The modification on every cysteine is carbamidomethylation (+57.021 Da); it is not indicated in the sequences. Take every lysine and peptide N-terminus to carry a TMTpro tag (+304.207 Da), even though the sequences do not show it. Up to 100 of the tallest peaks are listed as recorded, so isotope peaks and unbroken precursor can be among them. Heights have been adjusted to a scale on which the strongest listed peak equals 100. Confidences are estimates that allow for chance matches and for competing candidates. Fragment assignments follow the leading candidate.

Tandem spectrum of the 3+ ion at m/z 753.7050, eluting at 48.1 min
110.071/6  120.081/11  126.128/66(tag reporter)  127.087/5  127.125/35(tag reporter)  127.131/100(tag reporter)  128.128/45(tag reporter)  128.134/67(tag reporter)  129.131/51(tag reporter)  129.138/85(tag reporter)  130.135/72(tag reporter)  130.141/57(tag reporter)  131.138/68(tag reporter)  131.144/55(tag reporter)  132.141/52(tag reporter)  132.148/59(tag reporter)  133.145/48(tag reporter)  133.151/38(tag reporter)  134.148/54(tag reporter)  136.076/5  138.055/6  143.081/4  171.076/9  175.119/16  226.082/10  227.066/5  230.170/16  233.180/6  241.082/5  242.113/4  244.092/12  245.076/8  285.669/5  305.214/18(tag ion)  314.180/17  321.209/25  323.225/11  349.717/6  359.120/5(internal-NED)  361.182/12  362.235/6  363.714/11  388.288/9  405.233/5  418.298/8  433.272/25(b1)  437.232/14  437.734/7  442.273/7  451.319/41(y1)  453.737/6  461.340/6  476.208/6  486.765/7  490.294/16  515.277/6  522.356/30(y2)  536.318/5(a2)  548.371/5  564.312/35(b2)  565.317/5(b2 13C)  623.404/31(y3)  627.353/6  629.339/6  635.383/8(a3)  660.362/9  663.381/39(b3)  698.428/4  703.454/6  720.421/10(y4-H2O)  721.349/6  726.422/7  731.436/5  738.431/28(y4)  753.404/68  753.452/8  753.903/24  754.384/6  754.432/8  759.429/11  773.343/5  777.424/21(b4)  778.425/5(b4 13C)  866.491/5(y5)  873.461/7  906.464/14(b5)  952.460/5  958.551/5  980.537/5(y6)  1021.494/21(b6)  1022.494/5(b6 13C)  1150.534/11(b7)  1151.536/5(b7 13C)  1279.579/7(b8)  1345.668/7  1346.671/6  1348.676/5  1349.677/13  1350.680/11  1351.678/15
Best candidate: QMVNEDEENQDTAK
Estimated confidence: 0.99
Also possible: none in contention
Modifications: only the fixed ones | Chemical formula: C80[13C]14H153N21[15N]4O36S | Calculated mass: 2258.0982 Da | Precursor mass error: -2.2 ppm | Intensity explained: 70% | Backbone bonds with an ion: 13 of 13 | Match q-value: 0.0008 | Protein match: Nexilin (NEXN, Q0ZGT2) | Location: 287-300 | Organism: Homo sapiens | Precursor neutral mass: 2258.093 Da | Order taken from the database: none

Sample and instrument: Sample origin: Homo sapiens. Proteins were proteolysed with trypsin. Instrument used: Orbitrap Exploris 480. Fragmentation used: HCD.